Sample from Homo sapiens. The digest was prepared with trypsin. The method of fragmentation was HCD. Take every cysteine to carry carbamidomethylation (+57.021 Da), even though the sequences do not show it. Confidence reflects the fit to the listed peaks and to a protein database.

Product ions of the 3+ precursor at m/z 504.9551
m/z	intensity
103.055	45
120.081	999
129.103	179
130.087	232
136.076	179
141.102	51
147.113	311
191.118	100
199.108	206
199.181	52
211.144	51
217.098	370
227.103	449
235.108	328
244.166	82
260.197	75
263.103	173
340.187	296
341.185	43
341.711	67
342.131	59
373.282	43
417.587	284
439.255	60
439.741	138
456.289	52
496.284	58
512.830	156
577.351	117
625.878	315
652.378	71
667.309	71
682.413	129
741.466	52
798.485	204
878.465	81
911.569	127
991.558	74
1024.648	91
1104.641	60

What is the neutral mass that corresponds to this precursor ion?
It is 1511.843 Da, since (m/z − 1.00728) × 3 gives that value.

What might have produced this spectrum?
FDPEIIGPRDIIK (confidence 0.99)

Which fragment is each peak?
120.08 [Imm-F], 129.10 [y(1)-H2O], 130.09 [y(1)-NH3], 147.11 [y(1)], 199.11 [int PE-CO], 227.10 [int PE], 235.11 [a(2)], 260.20 [y(2)], 263.10 [b(2)], 340.19 [int PEI], 342.13 [int DPE], 373.28 [y(3)], 417.59 [y(11)+++], 456.29 [y(8)++], 512.83 [y(9)++], 577.35 [y(10)++], 625.88 [y(11)++], 741.47 [y(6)], 798.49 [y(7)], 911.57 [y(8)], 1024.65 [y(9)]